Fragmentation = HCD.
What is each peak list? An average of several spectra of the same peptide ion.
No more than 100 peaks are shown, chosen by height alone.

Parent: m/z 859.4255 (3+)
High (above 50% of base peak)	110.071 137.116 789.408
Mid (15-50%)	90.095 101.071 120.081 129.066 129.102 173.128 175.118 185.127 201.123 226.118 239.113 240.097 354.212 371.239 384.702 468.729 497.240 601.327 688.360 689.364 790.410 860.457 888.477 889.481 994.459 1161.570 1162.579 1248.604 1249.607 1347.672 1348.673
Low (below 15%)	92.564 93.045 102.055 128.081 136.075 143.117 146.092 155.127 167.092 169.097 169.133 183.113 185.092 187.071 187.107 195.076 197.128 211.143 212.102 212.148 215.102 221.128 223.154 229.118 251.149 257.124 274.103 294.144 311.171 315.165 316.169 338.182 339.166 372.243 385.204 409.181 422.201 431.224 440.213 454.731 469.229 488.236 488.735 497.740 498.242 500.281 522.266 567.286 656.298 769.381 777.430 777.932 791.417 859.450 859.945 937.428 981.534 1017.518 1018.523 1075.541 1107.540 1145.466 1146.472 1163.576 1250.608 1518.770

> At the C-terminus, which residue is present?
Arginine (R)

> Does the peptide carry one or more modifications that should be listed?
Yes. Reportable: carbamidomethylation on M7.

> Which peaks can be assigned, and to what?
- a1, 101.071
- immonium E, 102.055
- y1, 175.118
- b2-H2O, 239.113
- b2-NH3, 240.097
- b2, 257.124
- internal-SGE, 274.103
- b3-H2O, 338.182
- b3-NH3, 339.166
- y3-NH3, 354.212
- y3, 371.239
- y3 isotope, 372.243
- b4-NH3, 440.213
- y4, 500.281
- b5-H2O, 567.286
- y5, 601.327
- y6, 688.360
- y6 isotope, 689.364
- y7, 789.408
- y7 isotope, 790.410
- y7 2nd isotope, 791.417
- y8, 888.477
- y8 isotope, 889.481
- y9, 1017.518
- y9 isotope, 1018.523
- y11, 1161.570
- y11 isotope, 1162.579
- y11 2nd isotope, 1163.576
- y12, 1248.604
- y12 isotope, 1249.607
- y12 2nd isotope, 1250.608
- y13, 1347.672
- y13 isotope, 1348.673

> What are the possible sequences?
QQVTQTM(cam)NAGIVSSGEVTSTEPVR
Estimated probability: 99%

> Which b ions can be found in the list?
b2.

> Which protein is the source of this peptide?
AsmA family protein YicH (yicH, P31433), residues 546 to 569.